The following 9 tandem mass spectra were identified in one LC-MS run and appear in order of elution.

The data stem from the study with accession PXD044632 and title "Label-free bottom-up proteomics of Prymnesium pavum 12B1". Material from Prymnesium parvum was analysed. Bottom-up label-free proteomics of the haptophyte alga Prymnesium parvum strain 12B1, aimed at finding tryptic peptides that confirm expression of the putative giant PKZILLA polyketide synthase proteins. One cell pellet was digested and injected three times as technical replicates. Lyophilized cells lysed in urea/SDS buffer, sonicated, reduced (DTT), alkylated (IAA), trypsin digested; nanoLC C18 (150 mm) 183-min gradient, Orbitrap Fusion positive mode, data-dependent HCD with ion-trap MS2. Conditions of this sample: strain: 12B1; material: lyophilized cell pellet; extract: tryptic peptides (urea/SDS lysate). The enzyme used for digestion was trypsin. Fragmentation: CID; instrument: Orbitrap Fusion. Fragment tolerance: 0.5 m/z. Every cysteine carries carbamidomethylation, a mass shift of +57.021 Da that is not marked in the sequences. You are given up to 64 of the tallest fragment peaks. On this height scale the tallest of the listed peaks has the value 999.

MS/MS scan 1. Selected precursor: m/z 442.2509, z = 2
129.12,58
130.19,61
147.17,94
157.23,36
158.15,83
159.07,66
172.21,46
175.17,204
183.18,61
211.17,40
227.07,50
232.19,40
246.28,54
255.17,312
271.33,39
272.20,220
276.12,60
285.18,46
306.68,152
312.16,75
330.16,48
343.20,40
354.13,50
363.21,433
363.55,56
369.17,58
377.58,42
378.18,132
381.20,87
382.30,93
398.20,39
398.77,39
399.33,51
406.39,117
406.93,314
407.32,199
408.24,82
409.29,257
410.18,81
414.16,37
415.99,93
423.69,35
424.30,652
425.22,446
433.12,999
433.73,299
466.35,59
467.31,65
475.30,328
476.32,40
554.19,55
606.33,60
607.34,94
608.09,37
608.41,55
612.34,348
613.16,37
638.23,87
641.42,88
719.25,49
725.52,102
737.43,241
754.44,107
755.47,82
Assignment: SALHSAAVK (prob. 99%)
Precursor error: -5.7 ppm; Protein: Uncharacterized protein (AB1Y20_008906, A0AB34K339); Location: 45-53; Precursor neutral mass: 882.487 Da; Order not fixed by the main ion series: S5-A7
Ion assignments:
m/z 129.12: y(1)-H2O
m/z 130.19: y(1)-NH3
m/z 147.17: y(1)
m/z 246.28: y(2)
m/z 272.20: b(3)
m/z 306.68: y(6)²⁺
m/z 363.21: y(7)²⁺
m/z 398.77: y(8)²⁺
m/z 409.29: b(4)
m/z 410.18: b(4) M+1
m/z 433.12: p-H2O²⁺
m/z 475.30: y(5)
m/z 476.32: y(5) M+1
m/z 612.34: y(6)
m/z 613.16: y(6) M+1
m/z 638.23: b(7)
m/z 725.52: y(7)
m/z 737.43: b(8)

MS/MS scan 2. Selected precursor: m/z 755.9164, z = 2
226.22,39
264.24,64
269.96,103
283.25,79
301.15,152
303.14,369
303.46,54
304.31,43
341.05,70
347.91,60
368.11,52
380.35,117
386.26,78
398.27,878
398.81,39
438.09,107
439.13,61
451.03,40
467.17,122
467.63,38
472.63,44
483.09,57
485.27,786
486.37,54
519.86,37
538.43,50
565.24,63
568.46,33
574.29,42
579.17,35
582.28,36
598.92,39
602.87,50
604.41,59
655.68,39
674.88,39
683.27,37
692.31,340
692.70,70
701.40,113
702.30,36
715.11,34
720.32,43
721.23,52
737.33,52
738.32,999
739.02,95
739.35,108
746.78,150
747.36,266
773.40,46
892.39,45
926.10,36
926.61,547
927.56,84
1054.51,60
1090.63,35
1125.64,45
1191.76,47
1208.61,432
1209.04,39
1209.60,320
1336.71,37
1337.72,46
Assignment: TAAAAAQPKPSVDKR (prob. 99%)
Precursor error: -5.4 ppm; Protein: Uncharacterized protein (AB1Y20_011073, A0AB34IPF2); Location: 987-1001; Precursor neutral mass: 1509.818 Da; Order not fixed by the main ion series: T1-A4, P8-K9, S11-D13
Ion assignments:
m/z 226.22: b(3)-H2O
m/z 303.14: y(2)
m/z 368.11: b(5)-H2O
m/z 386.26: b(5)
m/z 598.92: y(11)²⁺
m/z 604.41: y(5)
m/z 701.40: y(6)
m/z 702.30: y(6) M+1
m/z 746.78: p-H2O²⁺
m/z 926.61: y(8)
m/z 927.56: y(8) M+1
m/z 1054.51: y(9)
m/z 1125.64: y(10)
m/z 1208.61: b(13)
m/z 1336.71: b(14)

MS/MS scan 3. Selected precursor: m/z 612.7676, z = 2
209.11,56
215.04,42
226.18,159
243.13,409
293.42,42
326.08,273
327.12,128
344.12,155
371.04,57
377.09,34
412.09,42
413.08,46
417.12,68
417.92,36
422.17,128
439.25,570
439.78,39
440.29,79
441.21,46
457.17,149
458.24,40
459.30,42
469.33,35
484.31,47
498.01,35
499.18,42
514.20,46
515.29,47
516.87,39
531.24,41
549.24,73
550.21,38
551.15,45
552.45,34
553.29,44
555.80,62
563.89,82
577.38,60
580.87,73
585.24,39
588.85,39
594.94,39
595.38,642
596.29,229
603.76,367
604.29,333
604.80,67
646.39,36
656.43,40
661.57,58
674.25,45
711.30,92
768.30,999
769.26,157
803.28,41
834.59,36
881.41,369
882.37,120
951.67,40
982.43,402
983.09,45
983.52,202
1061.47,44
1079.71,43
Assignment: NQTIGCEM(ox)QK (prob. 99%)
Precursor error: -5.6 ppm; Protein: Proteasome subunit beta (AB1Y20_004727, A0AB34IX47); Location: 29-38; Precursor neutral mass: 1223.521 Da; Order not fixed by the main ion series: M8-K10
Ion assignments:
m/z 215.04: a(2)
m/z 226.18: b(2)-NH3
m/z 243.13: b(2)
m/z 326.08: b(3)-H2O
m/z 344.12: b(3)
m/z 422.17: y(3)
m/z 439.25: b(4)-H2O
m/z 457.17: b(4)
m/z 458.24: b(4) M+1
m/z 514.20: b(5)
m/z 551.15: y(4)
m/z 555.80: y(9)²⁺
m/z 603.76: p-H2O²⁺
m/z 674.25: b(6)
m/z 711.30: y(5)
m/z 768.30: y(6)
m/z 769.26: y(6) M+1
m/z 803.28: b(7)
m/z 881.41: y(7)
m/z 882.37: y(7) M+1
m/z 982.43: y(8)
m/z 1061.47: b(9)-NH3

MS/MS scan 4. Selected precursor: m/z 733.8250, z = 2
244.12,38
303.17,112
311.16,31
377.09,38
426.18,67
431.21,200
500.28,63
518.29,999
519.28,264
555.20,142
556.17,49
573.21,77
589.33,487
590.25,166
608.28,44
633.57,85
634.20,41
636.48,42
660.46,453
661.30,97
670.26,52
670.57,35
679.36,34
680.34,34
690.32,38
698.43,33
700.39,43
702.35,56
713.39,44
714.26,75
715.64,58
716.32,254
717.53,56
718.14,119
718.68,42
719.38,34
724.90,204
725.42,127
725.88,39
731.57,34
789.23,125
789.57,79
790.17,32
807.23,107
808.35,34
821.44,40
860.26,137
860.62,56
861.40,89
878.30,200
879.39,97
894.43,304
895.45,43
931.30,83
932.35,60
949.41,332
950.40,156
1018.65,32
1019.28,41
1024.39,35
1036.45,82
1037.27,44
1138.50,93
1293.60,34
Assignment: EAQDEYAAASQQR (prob. 99%)
Precursor error: -5.4 ppm; Protein: Acetyl-CoA C-acetyltransferase (AB1Y20_007830, A0AB34IS07); Location: 177-189; Precursor neutral mass: 1465.635 Da; Order not fixed by the main ion series: E1-Q3, D4-E5, Y6-A7, Q12-R13
Ion assignments:
m/z 303.17: y(2)
m/z 311.16: b(3)-H2O
m/z 426.18: b(4)-H2O
m/z 431.21: y(3)
m/z 500.28: y(4)-H2O
m/z 518.29: y(4)
m/z 519.28: y(4) M+1
m/z 555.20: b(5)-H2O
m/z 573.21: b(5)
m/z 589.33: y(5)
m/z 590.25: y(5) M+1
m/z 660.46: y(6)
m/z 661.30: y(6) M+1
m/z 713.39: y(7)-H2O
m/z 714.26: y(7)-NH3
m/z 724.90: p-H2O²⁺
m/z 789.23: b(7)-H2O
m/z 807.23: b(7)
m/z 808.35: b(7) M+1
m/z 860.26: b(8)-H2O
m/z 878.30: b(8)
m/z 879.39: b(8) M+1
m/z 894.43: y(8)
m/z 895.45: y(8) M+1
m/z 931.30: b(9)-H2O
m/z 949.41: b(9)
m/z 950.40: b(9) M+1
m/z 1036.45: b(10)
m/z 1037.27: b(10) M+1
m/z 1138.50: y(10)

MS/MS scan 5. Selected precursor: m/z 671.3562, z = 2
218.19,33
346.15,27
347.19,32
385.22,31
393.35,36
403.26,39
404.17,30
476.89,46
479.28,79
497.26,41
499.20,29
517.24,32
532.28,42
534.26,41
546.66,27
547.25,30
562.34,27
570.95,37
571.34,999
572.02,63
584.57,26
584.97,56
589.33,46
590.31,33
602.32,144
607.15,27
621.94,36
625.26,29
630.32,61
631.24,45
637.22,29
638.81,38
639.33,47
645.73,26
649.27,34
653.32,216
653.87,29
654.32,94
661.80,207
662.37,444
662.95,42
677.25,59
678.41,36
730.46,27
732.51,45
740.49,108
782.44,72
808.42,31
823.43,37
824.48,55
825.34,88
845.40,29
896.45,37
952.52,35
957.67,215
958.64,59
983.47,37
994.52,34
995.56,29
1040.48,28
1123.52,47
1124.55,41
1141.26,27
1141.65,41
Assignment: VTPSPGASLSAAQR (prob. 90%)
Precursor error: -5.2 ppm; Protein: Pre-mRNA polyadenylation factor Fip1 domain-containing protein (AB1Y20_020114, A0AB34JYB8); Location: 182-195; Precursor neutral mass: 1340.698 Da; Order not fixed by the main ion series: V1-T2, P3-S4, P5-A7, S8-L9, S10-R14
Ion assignments:
m/z 385.22: b(4)
m/z 532.28: y(5)
m/z 571.34: y(12)²⁺
m/z 662.37: p-H2O²⁺
m/z 732.51: y(7)
m/z 957.67: y(10)
m/z 958.64: y(10) M+1
m/z 1141.65: y(12)

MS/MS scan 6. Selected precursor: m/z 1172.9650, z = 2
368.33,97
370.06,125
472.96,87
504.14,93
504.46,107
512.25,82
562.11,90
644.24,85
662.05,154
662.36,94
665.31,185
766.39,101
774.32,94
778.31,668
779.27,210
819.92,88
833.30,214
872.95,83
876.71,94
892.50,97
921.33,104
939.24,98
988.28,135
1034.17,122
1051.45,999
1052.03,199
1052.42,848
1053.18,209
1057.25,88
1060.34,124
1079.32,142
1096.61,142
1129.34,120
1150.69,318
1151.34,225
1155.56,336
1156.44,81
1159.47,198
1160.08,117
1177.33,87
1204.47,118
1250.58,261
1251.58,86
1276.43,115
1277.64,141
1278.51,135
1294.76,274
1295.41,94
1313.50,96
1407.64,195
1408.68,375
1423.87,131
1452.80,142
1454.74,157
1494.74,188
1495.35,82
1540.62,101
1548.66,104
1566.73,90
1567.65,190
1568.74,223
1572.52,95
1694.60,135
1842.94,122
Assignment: ECSNCEASGTVVCINCQGSGR (prob. 90%)
Precursor error: -6.2 ppm; Protein: Uncharacterized protein (AB1Y20_020511, A0AB34JY86); Location: 143-163; Precursor neutral mass: 2343.915 Da; Order not fixed by the main ion series: E1-C5, E6-A7, G9-T10, N15-C16, Q17-R21
Ion assignments:
m/z 504.46: y(5)
m/z 778.31: y(7)
m/z 779.27: y(7) M+1
m/z 833.30: b(7)-H2O
m/z 921.33: b(8)-NH3
m/z 1051.45: y(9)
m/z 1079.32: b(10)-NH3
m/z 1096.61: b(10)
m/z 1150.69: y(10)
m/z 1177.33: b(11)-H2O
m/z 1276.43: b(12)-H2O
m/z 1277.64: b(12)-NH3
m/z 1278.51: b(12)-NH3 M+1
m/z 1407.64: y(13)
m/z 1454.74: b(13)
m/z 1494.74: y(14)
m/z 1548.66: y(15)-NH3
m/z 1567.65: b(14)
m/z 1568.74: b(14) M+1
m/z 1694.60: y(16)

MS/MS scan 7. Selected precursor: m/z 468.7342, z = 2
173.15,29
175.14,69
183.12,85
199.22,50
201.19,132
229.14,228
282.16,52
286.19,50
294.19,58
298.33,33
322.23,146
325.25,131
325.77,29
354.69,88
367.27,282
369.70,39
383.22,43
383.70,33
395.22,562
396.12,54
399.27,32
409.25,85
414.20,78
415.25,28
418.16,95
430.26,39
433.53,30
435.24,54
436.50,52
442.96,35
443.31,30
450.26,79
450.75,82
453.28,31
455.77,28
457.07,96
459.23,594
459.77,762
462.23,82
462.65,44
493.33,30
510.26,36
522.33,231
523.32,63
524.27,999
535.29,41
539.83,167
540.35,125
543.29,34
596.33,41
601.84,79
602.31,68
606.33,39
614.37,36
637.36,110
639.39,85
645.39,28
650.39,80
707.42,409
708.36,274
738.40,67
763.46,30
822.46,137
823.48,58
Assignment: EVAIDDFK (prob. 98%)
Precursor error: -6.6 ppm; Protein: Uncharacterized protein (AB1Y20_005325, A0AB34J5M3); Location: 430-437; Precursor neutral mass: 935.454 Da; Order not fixed by the main ion series: E1-V2, F7-K8
Ion assignments:
m/z 201.19: a(2)
m/z 229.14: b(2)
m/z 282.16: b(3)-H2O
m/z 294.19: y(2)
m/z 354.69: y(6)²⁺
m/z 395.22: b(4)-H2O
m/z 396.12: b(4)-H2O M+1
m/z 409.25: y(3)
m/z 459.77: p-H2O²⁺
m/z 510.26: b(5)-H2O
m/z 524.27: y(4)
m/z 637.36: y(5)
m/z 708.36: y(6)

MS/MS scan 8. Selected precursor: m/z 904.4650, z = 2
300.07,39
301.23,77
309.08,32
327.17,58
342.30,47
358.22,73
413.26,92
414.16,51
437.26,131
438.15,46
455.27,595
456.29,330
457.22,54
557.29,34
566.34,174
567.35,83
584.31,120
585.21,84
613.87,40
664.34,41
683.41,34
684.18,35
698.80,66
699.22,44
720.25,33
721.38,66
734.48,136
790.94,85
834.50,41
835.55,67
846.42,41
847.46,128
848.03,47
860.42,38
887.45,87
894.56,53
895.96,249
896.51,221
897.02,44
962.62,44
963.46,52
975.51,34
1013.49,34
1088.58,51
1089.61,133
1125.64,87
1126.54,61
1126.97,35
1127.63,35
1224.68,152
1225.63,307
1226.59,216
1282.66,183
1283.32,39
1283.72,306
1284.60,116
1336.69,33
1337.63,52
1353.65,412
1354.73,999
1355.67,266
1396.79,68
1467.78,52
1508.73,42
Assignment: DLIALGHNQYVEPGPGK (prob. 99%)
Precursor error: -6.1 ppm; Protein: Malonyl-CoA:ACP transacylase (MAT) domain-containing protein (AB1Y20_014142, A0AB34IFB6); Location: 430-446; Precursor neutral mass: 1806.915 Da; Order not fixed by the main ion series: P15-K17
Ion assignments:
m/z 301.23: y(3)
m/z 342.30: b(3)
m/z 358.22: y(4)
m/z 413.26: b(4)
m/z 437.26: y(5)-H2O
m/z 438.15: y(5)-H2O M+1
m/z 455.27: y(5)
m/z 566.34: y(6)-H2O or b(6)-NH3
m/z 584.31: y(6)
m/z 683.41: y(7)
m/z 834.50: b(8)
m/z 846.42: y(8)
m/z 847.46: y(16)²⁺
m/z 962.62: b(9)
m/z 1088.58: y(10)
m/z 1125.64: b(10)
m/z 1126.54: b(10) M+1
m/z 1224.68: b(11)
m/z 1225.63: y(11)
m/z 1226.59: y(11) M+1
m/z 1282.66: y(12)
m/z 1336.69: b(12)-NH3
m/z 1353.65: b(12)

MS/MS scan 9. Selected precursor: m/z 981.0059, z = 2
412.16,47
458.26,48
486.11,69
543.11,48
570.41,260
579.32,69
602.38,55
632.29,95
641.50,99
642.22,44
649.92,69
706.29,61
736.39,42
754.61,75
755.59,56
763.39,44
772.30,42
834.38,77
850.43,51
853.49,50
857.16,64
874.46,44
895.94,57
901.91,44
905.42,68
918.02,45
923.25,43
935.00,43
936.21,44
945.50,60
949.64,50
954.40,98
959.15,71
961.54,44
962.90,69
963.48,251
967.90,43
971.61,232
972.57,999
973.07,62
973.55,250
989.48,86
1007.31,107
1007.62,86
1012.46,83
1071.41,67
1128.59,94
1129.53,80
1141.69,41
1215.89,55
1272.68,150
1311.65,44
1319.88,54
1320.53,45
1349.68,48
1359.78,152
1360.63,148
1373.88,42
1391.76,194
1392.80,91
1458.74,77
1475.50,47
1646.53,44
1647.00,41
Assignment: GLGQFVSGSGVPSFAPSAPAK (prob. 99%)
Precursor error: -4.2 ppm; Protein: Uncharacterized protein (AB1Y20_020897, A0AB34JVZ4); Location: 1299-1319; Precursor neutral mass: 1959.997 Da; Order not fixed by the main ion series: G1-F5, G8-S9, G10-V11, P12-F14, P16-A18, P19-K21
Ion assignments:
m/z 570.41: y(6)
m/z 602.38: b(6)
m/z 641.50: y(7)
m/z 961.54: a(11)
m/z 971.61: b(11)-H2O
m/z 972.57: y(10)
m/z 989.48: b(11)
m/z 1128.59: y(12)
m/z 1129.53: y(12) M+1
m/z 1272.68: y(14)
m/z 1359.78: y(15)
m/z 1360.63: y(15) M+1
m/z 1373.88: b(15)-H2O
m/z 1391.76: b(15)
m/z 1392.80: b(15) M+1
m/z 1458.74: y(16)
m/z 1647.00: b(18)